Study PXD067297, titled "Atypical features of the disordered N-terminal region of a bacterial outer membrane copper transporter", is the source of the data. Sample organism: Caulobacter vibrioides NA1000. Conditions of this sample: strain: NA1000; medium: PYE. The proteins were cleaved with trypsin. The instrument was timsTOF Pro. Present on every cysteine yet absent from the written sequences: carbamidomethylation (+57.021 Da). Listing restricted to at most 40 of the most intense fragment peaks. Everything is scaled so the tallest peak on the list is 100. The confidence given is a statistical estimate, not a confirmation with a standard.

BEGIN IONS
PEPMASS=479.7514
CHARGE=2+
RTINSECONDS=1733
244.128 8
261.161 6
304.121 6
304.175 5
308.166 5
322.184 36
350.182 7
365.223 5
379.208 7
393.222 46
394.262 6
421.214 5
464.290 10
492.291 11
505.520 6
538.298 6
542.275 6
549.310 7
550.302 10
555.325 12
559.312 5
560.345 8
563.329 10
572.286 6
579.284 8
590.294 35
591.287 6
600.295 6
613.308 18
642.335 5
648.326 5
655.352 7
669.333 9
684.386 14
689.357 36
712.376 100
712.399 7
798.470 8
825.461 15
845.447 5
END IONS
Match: ALHAVYGLD (99%)
Formula: C44H67N11O13
Bond coverage: 6 of 8
Protein: Aspartokinase (CCNA_00886, A0A0H3C6R1)
Taxon: Caulobacter vibrioides
Precursor neutral mass: 957.488 Da
Marked peaks:
304.175: b3-H2O+
322.184: b3+
393.222: b4+
492.291: b5+
655.352: b6+
712.376: b7+
825.461: b8+